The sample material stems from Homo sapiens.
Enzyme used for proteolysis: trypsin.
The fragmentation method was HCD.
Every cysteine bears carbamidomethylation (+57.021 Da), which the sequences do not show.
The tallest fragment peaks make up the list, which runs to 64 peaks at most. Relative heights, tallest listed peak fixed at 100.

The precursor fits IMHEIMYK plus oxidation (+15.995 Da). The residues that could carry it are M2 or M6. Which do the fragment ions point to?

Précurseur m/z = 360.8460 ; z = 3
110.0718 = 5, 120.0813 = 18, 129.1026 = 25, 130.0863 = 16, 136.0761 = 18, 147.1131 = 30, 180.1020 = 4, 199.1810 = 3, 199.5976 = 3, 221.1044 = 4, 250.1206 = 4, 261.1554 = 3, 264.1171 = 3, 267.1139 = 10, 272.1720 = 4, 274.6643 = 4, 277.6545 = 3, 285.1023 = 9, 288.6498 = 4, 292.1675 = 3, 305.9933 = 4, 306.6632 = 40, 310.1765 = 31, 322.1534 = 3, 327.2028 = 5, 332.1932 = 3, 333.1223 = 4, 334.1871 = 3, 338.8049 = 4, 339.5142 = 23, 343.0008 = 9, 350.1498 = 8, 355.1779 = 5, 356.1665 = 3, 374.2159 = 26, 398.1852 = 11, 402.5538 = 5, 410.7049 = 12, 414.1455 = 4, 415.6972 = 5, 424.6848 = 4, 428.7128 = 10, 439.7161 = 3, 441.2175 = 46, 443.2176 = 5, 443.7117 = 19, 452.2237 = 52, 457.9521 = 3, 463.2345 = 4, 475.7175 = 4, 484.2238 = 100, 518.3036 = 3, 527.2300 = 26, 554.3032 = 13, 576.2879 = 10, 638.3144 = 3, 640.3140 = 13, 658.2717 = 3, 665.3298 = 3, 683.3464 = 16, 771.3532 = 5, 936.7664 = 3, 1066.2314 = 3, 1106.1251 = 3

site: M2 | peptide: IM(ox)HEIMYK. Judged by y3 at 441.2175, b4 at 527.2300 and y5 at 683.3464, the fit is to M2 and not to M6.

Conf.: 99%
Marked peaks: 110.0718 -> imm(H), 129.1026 -> y1-H2O, 130.0863 -> y1-NH3, 136.0761 -> imm(Y), 147.1131 -> y1, 199.5976 -> b3^2+, 264.1171 -> b4^2+, 277.6545 -> y4^2+, 285.1023 -> internal M(ox)H, 292.1675 -> y2-H2O, 310.1765 -> y2, 334.1871 -> b3-CH4SO, 339.5142 -> precursor-CH4SO^3+, 398.1852 -> b3, 410.7049 -> y6^2+, 414.1455 -> internal M(ox)HE, 441.2175 -> y3, 452.2237 -> y7-CH4SO^2+, 463.2345 -> b4-CH4SO, 484.2238 -> y7^2+, 527.2300 -> b4, 554.3032 -> y4, 640.3140 -> b5, 665.3298 -> y5-H2O, 683.3464 -> y5, 771.3532 -> b6